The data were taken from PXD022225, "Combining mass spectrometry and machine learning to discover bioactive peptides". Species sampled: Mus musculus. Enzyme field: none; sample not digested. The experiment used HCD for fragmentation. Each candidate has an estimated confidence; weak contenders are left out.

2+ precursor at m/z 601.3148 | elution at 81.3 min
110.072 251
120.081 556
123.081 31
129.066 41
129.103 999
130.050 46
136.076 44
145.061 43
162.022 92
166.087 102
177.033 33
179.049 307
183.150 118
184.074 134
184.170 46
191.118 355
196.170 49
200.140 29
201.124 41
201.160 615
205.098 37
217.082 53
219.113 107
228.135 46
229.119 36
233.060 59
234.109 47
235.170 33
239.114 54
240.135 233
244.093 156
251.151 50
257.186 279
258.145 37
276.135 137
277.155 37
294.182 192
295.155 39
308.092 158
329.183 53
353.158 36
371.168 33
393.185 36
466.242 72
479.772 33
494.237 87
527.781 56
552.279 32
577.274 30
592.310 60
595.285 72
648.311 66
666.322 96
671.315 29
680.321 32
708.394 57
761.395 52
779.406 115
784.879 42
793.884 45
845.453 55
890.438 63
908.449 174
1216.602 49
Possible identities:
1) AGDLHTALEKF (99%)
PTMs: none; Elemental formula: C54H84N14O17; Calculated mass: 1200.6139 Da; Error: +1.0 ppm; Explained intensity: 33%; Bonds covered: 9 of 10; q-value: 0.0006; Protein match: Tetratricopeptide repeat protein 36 (Ttc36, Q8VBW8); Protein positions: 61-71; Organism: Mus musculus; Measured neutral mass: 1200.615 Da; Order not fixed by the main ion series: A1-G2
Marked peaks: 166.087 y(1) | 294.182 y(2) | 708.394 y(6) | 845.453 y(7) | 479.772 y(8)^2+ | 129.066 b(2) | 244.093 b(3) | 494.237 b(5) | 595.285 b(6) | 666.322 b(7) | 779.406 b(8) | 908.449 b(9) | 277.155 y(2)-NH3 | 577.274 b(6)-H2O | 648.311 b(7)-H2O | 761.395 b(8)-H2O | 890.438 b(9)-H2O | 466.242 a(5) | 592.310 p-H2O^2+ | 110.072 immonium H | 120.081 immonium F